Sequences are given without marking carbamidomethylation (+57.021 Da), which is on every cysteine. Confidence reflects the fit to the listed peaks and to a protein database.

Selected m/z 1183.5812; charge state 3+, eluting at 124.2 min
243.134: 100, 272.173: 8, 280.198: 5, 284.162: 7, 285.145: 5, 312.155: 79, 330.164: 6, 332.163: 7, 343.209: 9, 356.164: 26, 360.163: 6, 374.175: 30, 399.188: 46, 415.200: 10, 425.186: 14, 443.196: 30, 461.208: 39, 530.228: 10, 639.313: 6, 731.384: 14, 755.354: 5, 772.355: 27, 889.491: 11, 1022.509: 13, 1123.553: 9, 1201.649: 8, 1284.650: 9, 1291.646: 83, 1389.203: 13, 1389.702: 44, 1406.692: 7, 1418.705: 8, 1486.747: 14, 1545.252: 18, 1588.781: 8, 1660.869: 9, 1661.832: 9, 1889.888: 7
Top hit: ELMSPVDPLGGLAHKDYYRDPATGYAPQYAPR (prob. 90%)
Molecular formula: C160H238N42O48S | Calculated monoisotopic mass: 3547.7194 Da | Mass error: +0.7 ppm | Explained intensity: 73% | Bond coverage: 10 of 31 | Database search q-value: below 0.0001 | Order not shown by the fragments: E1-L2, P5-D7, P8-D20, P21-A22, G24-A26, P27-Y29, P31-R32
Ions assigned: 243.134 = b2 | 272.173 = y2 | 284.162 = int(SPV) | 312.155 = int(PVD) | 332.163 = int(LMS) | 343.209 = y3 | 356.164 = b3-H2O | 374.175 = b3 | 399.188 = int(SPVD) | 415.200 = int(MSPV) | 443.196 = b4-H2O | 461.208 = b4 | 639.313 = b6-H2O | 731.384 = y6 | 772.355 = b7 | 1022.509 = y9 | 1123.553 = y10 | 1291.646 = y12 | 1389.203 = y25²⁺

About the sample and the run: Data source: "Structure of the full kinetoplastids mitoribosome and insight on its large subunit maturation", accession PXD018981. Organisms in this study: Leishmania tarentolae and Trypanosoma cruzi cruzi. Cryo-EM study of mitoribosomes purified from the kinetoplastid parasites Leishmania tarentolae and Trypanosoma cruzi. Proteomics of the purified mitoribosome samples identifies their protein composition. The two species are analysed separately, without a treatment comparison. Proteins precipitated in cold ammonium acetate/methanol, digested with trypsin, analysed by nanoLC-MS/MS on a Q Exactive Plus with EASY-nanoLC 1000, label-free. The protein sample was treated with trypsin for digestion.